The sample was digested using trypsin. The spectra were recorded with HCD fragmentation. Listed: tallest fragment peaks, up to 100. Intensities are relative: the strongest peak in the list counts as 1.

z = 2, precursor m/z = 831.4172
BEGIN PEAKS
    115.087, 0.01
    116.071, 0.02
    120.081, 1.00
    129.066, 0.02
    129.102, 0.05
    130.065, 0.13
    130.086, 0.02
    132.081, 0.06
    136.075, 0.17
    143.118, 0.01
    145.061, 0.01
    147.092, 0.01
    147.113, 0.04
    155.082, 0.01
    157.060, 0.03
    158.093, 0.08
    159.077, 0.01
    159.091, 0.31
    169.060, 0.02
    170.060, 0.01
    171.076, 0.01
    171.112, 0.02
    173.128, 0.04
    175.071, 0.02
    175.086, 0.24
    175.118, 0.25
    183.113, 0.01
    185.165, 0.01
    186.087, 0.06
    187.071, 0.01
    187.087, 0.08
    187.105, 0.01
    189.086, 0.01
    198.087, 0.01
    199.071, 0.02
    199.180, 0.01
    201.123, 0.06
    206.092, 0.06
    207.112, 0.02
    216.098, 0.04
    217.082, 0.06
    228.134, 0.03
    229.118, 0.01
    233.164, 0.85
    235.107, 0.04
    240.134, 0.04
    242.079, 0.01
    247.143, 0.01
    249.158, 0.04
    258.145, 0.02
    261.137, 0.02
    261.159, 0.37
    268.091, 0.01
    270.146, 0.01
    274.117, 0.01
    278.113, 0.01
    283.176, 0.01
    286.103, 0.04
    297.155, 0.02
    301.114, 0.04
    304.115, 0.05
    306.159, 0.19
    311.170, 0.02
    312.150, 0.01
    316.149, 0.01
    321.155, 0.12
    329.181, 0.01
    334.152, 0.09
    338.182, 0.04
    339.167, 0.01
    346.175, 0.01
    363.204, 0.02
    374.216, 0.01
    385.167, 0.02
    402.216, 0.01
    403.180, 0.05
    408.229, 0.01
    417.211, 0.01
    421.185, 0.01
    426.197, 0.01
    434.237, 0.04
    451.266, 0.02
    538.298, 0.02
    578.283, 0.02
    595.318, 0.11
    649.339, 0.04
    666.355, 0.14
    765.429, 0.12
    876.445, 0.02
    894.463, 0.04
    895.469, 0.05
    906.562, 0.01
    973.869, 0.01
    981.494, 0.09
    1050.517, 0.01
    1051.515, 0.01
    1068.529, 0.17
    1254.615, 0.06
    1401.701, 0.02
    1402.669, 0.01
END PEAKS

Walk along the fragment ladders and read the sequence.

The precursor ion (m/z 831.4172, charge 2+) has a neutral mass of 1660.820 Da.

y series from the C-terminal end, starting value H2O + H+ (19.018):
y1 175.118: +156.100 = R
y2 338.182: +163.064 = Y
y3 451.266: +113.084 = L/I
y4 538.298: +87.032 = S
y5 595.318: +57.020 = G
y6 666.355: +71.037 = A
y7 765.429: +99.074 = V
y8 894.463: +129.034 = E
y9 981.494: +87.031 = S
y10 1068.529: +87.035 = S
y11 1254.615: +186.086 = W
MH+ exceeds the last y ion by 407.21, corresponding to residues left unassigned

For the b series, read from the N-terminus and start from a proton (1.007):
b2 261.159: +260.152 = a gap consistent with F + L/I
b3 408.229: +147.070 = F

Reading, N- to C-terminus: <260.152>FWSSEVAGSLYR (unresolved stretches are given as masses). L stands for leucine or isoleucine, which have the same mass.

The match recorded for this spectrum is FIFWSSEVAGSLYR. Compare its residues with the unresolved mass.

FI weighs 260.152, for the gap of 260.152.
The peptide's calculated mass is 1660.825 Da.

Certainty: 99%
Peaks accounted for: {"F immonium": 120.081, "int(AG)": 129.066, "Y immonium": 136.075, "int(VA-CO)": 143.118, "int(GS)": 145.061, "int(SS-H2O)": 157.060, "y1-NH3": 158.093, "W immonium": 159.091, "int(VA)": 171.112, "int(SL-CO)": 173.128, "int(SS)": 175.071, "y1": 175.118, "int(SL-H2O)": 183.113, "int(SE-CO)": 189.086, "int(AGS-H2O)": 198.087, "int(SE-H2O)": 199.071, "int(SL)": 201.123, "int(AGS)": 216.098, "int(SE)": 217.082, "int(VAG)": 228.134, "int(EV)": 229.118, "a2": 233.164, "int(GSL-H2O)": 240.134, "int(GSL)": 258.145, "b2": 261.159, "int(WS)": 274.117, "int(SSE-H2O)": 286.103, "int(SSE)": 304.115, "int(FW-CO)": 306.159, "int(SEV)": 316.149, "y2-NH3": 321.155, "int(AGSL)": 329.181, "int(FW)": 334.152, "y2": 338.182, "int(SSEV)": 403.180, "b3": 408.229, "int(FWS)": 421.185, "y3-NH3": 434.237, "y3": 451.266, "y4": 538.298, "y5": 595.318, "y6": 666.355, "y7": 765.429, "y8-H2O": 876.445, "y8": 894.463, "y8 13C": 895.469, "y9": 981.494, "y10-H2O": 1050.517, "y10-NH3": 1051.515, "y10": 1068.529, "y11": 1254.615}